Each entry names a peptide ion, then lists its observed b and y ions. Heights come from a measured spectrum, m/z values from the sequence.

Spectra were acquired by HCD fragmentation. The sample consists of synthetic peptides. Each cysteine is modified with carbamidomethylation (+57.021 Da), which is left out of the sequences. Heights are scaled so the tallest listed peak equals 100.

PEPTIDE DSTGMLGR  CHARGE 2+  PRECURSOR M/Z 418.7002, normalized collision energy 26
175.119	4	y1
203.066	12	b2
232.140	16	y2
238.636	3	y4^2
267.147	2	y5^2
317.671	6	y6^2
345.224	35	y3
361.135	2	b4
476.265	27	y4
533.286	100	y5
634.334	50	y6
721.366	1	y7

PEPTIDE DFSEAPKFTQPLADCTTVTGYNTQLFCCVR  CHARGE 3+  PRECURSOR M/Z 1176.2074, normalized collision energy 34
175.119	41	y1
263.103	26	b2
274.187	17	y2
350.135	13	b3
434.218	29	y3
479.177	11	b4
550.214	23	b5
576.272	5	b10^2
594.249	70	y4
624.798	11	b11^2
647.267	6	b6
716.859	5	b13^2
741.317	100	y5
774.372	3	b14^2
775.362	3	b7
854.401	60	y6
922.430	18	b8
982.460	37	y7
1023.478	13	b9
1083.507	42	y8
1151.537	60	b10
1197.550	63	y9
1360.614	33	y10
1417.635	73	y11
1432.711	11	b13
1518.683	86	y12
1547.738	11	b14
1617.751	15	y13
1718.799	9	y14
1819.847	3	y15

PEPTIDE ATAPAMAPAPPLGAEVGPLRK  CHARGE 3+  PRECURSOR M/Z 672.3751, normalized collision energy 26
147.113	4	y1
173.092	3	b2
335.224	2	y6^2
341.182	2	b4
412.219	2	b5
435.264	1	y8^2
463.775	2	y9^2
513.351	2	y4
543.260	3	b6
568.843	1	y11^2
570.372	6	y5
614.297	3	b7
617.369	75	y12^2
652.888	4	y13^2
669.441	3	y6
701.414	100	y14^2
736.933	45	y15^2
798.483	2	y7
802.453	24	y16^2
837.972	15	y17^2
886.498	35	y18^2
922.017	4	y19^2
926.542	4	y9
1136.679	4	y11
1233.731	5	y12
1401.821	5	y14

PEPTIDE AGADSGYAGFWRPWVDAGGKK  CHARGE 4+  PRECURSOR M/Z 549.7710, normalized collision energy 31
129.066	23	b2
147.113	12	y1
200.103	9	b3
230.648	4	y5^2
275.208	3	y2
288.161	3	y6^2
315.130	9	b4
332.229	3	y3
389.251	10	y4
402.162	2	b5
459.183	12	b6
460.288	26	y5
479.261	3	y9^2
482.926	3	y12^3
501.933	2	y13^3
525.612	3	y14^3
557.312	11	y10^2
575.315	21	y6
622.247	16	b7
650.352	55	y11^2
666.327	4	y18^3
674.383	5	y7
723.886	30	y12^2
750.305	3	b9
752.396	100	y13^2
787.915	71	y14^2
860.462	2	y8
869.447	10	y15^2
897.957	13	y16^2
941.473	9	y17^2
957.515	6	y9
998.987	4	y18^2
1025.482	2	b20^2

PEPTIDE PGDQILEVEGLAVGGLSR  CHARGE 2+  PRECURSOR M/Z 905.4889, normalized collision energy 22
175.119	11	y1
262.151	14	y2
270.108	17	b3
375.235	4	y3
398.167	35	b4
432.257	17	y4
489.278	72	y5
511.251	66	b5
624.335	56	b6
659.383	54	y7
753.378	49	b7
770.938	4	y15^2
772.468	14	y8
829.489	85	y9
852.446	63	b8
958.532	100	y10
981.489	60	b9
1038.510	13	b10
1057.600	73	y11
1151.594	31	b11
1186.643	73	y12
1222.631	50	b12
1299.727	89	y13
1321.700	49	b13
1378.721	9	b14
1412.811	20	y14
1435.743	15	b15
1548.827	4	b16
1635.859	3	b17

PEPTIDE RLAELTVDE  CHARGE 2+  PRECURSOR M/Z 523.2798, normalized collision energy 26
148.060	32	y1
263.087	92	y2
341.230	2	b3
342.706	6	b6^2
362.156	7	y3
449.753	2	b8^2
463.203	3	y4
470.272	9	b4
583.356	24	b5
684.404	57	b6
783.472	100	b7
898.499	43	b8

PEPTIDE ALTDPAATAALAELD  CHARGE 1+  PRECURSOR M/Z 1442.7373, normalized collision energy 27
569.293	16	b6
640.330	45	b7
741.378	53	b8
812.415	74	b9
883.452	100	b10
996.536	74	b11
1042.542	16	y11
1067.573	64	b12
1196.616	47	b13
1309.700	14	b14

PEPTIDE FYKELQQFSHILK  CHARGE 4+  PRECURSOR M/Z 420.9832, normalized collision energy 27
147.113	54	y1
187.144	3	y3^2
255.674	9	y4^2
260.197	38	y2
284.642	5	b4^2
299.190	15	y5^2
311.139	12	b2
341.184	4	b5^2
372.724	29	y6^2
373.281	22	y3
405.213	3	b6^2
436.753	6	y7^2
439.234	6	b3
457.598	48	y11^3
500.782	10	y8^2
510.340	25	y4
511.952	100	y12^3
557.324	20	y9^2
568.277	34	b4
597.372	66	y5
621.846	35	y10^2
654.822	4	b10^2
681.361	14	b5
685.893	25	y11^2
744.440	59	y6
809.419	6	b6
872.499	23	y7
1000.557	5	y8

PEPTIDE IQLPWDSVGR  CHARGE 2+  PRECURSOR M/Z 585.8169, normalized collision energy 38
175.119	7	y1
232.140	3	y2
242.150	88	b2
331.209	2	y3
355.234	5	b3
408.704	19	y7^2
418.241	37	y4
533.268	16	y5
719.347	18	y6
816.400	100	y7
929.484	34	y8

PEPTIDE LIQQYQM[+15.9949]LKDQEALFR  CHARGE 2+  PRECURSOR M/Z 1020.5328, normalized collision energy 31
175.119	52	y1
227.175	30	b2
322.187	17	y2
355.234	48	b3
435.271	22	y3
483.293	30	b4
506.309	48	y4
633.829	9	y10^2
635.351	13	y5
646.356	26	b5
763.410	91	y6
774.414	9	b6
779.390	26	y12^2
803.401	9	b13^2
843.419	26	y13^2
878.437	96	y7
907.449	52	y14^2
921.450	9	b7
963.991	26	y15^2
1006.532	100	y8
1119.616	78	y9
1266.651	26	y10
1394.710	35	y11
1557.773	35	y12
1685.832	13	y13
1813.890	9	y14

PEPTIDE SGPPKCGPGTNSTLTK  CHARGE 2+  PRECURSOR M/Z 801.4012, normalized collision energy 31
147.113	8	y1
242.114	11	b3
248.160	20	y2
339.166	3	b4
361.245	8	y3
467.261	3	b5
527.243	5	b11^2
549.324	5	y5
570.759	4	b12^2
621.283	3	b13^2
627.292	8	b6
663.367	3	y6
680.848	7	y13^2
684.313	5	b7
728.348	4	b15^2
729.375	100	y14^2
757.885	6	y15^2
821.436	3	y8
918.489	8	y9
939.435	4	b10
975.511	24	y10
1053.478	4	b11
1135.541	23	y11
1241.558	4	b13
1263.636	7	y12
1354.642	5	b14
1360.689	27	y13

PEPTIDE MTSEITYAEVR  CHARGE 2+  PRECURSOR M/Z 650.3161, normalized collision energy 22
175.119	6	y1
233.095	45	b2
274.187	9	y2
320.127	3	b3
403.230	11	y3
426.235	2	y7^2
449.170	28	b4
474.267	22	y4
534.272	19	y9^2
562.254	20	b5
584.796	9	y10^2
637.330	37	y5
663.302	7	b6
738.378	100	y6
826.365	2	b7
851.462	44	y7
897.402	2	b8
980.505	15	y8
1026.445	3	b9
1067.537	73	y9
1168.584	15	y10